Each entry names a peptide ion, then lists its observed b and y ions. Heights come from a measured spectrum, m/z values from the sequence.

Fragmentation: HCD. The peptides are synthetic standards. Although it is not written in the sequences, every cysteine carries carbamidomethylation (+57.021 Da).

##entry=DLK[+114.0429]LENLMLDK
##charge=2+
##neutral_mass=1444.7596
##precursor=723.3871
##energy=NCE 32
975.518	999 (y8)
862.434	559 (y7)
471.256	490 (b3)
609.332	310 (y9²⁺)
733.391	240 (y6)
375.224	230 (y3)
262.140	210 (y2)
506.264	200 (y4)
147.113	190 (y1)
1217.656	160 (y9)
619.348	120 (y5)
229.118	90 (b2)
584.340	70 (b4)
940.510	60 (b7)
1071.550	50 (b8)
665.874	40 (y10²⁺)
470.759	20 (b7²⁺)

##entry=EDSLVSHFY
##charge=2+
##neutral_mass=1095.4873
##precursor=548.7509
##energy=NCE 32
652.309	999 (y5)
553.241	989 (y4)
466.208	470 (y3)
852.425	360 (y7)
245.077	280 (b2)
182.081	250 (y1)
332.109	220 (b3)
765.393	200 (y6)
329.150	170 (y2)
967.452	100 (y8)

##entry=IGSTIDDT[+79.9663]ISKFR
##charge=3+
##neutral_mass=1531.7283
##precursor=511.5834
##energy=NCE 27
710.329	999 (y12²⁺)
681.819	490 (y11²⁺)
587.779	280 (y9²⁺)
171.113	260 (b2)
531.237	240 (y8²⁺)
638.303	220 (y10²⁺)
537.314	210 (y4)
258.145	170 (b3)
650.398	140 (y5)
1061.466	110 (y8)
702.330	90 (b7)
175.119	80 (y1)
359.193	80 (b4)
450.282	80 (y3)
322.187	70 (y2)

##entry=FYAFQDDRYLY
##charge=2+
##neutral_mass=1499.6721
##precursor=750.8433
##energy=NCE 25
311.139	999 (b2)
1190.548	729 (y9)
382.176	699 (b3)
1119.510	480 (y8)
972.442	410 (y7)
603.764	300 (b9²⁺)
844.384	290 (y6)
182.081	210 (y1)
1206.521	210 (b9)
295.165	140 (y2)
729.357	130 (y5)
660.306	110 (b10²⁺)
522.233	100 (b8²⁺)
1319.605	90 (b10)
1043.458	80 (b8)
529.245	70 (b4)
614.330	70 (y4)
560.259	60 (y8²⁺)
1353.611	50 (y10)
595.777	40 (y9²⁺)
677.309	40 (y10²⁺)
486.725	30 (y7²⁺)
657.303	30 (b5)
458.229	20 (y3)
772.330	20 (b6)

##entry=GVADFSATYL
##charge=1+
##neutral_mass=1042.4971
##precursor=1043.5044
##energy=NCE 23
749.346	999 (b8)
912.410	939 (b9)
648.299	614 (b7)
577.262	289 (b6)
490.230	193 (b5)
554.282	132 (y5)
701.350	120 (y6)
887.415	96 (y8)
343.161	72 (b4)
816.377	60 (y7)
295.165	48 (y2)
396.213	36 (y3)
467.250	24 (y4)

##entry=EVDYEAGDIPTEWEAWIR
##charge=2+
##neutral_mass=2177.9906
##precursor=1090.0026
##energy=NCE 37
1187.584	999 (y9)
545.319	300 (y4)
1300.668	270 (y10)
175.119	250 (y1)
344.145	240 (b3)
860.441	220 (y6)
1472.717	190 (y12)
1543.754	160 (y13)
474.282	100 (y3)
288.203	90 (y2)
674.362	90 (y5)
1090.532	80 (y8)
229.118	70 (b2)
507.209	70 (b4)
636.251	50 (b5)
989.484	50 (y7)
1415.695	50 (y11)
1672.797	40 (y14)
707.288	30 (b6)
879.337	20 (b8)
764.310	10 (b7)

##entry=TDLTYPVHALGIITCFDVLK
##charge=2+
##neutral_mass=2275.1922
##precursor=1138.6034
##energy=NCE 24
841.969	999 (y15²⁺)
1030.566	869 (y18²⁺)
1682.930	639 (y15)
923.500	519 (y16²⁺)
1165.629	500 (y10)
1349.750	500 (y12)
1111.578	440 (b10)
927.457	340 (b8)
998.494	340 (b9)
260.197	320 (y2)
882.439	300 (y7)
1278.713	300 (y11)
1394.768	270 (b13)
995.523	230 (y8)
1281.684	220 (b12)
959.474	190 (b17²⁺)
781.391	180 (y6)
359.265	170 (y3)
974.024	160 (y17²⁺)
1009.009	160 (b18²⁺)
1486.809	140 (y13)
1088.080	120 (y19²⁺)
147.113	70 (y1)

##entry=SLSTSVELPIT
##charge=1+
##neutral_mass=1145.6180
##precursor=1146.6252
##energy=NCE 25
817.430	999 (b8)
704.346	579 (b7)
330.202	450 (y3)
443.286	340 (y4)
1027.567	250 (b10)
914.483	150 (b9)
575.304	120 (b6)
572.329	80 (y5)
476.235	60 (b5)
389.203	40 (b4)
758.429	30 (y7)
201.123	20 (b2)
288.155	20 (b3)
671.397	20 (y6)
859.477	20 (y8)
946.509	20 (y9)
233.150	10 (y2)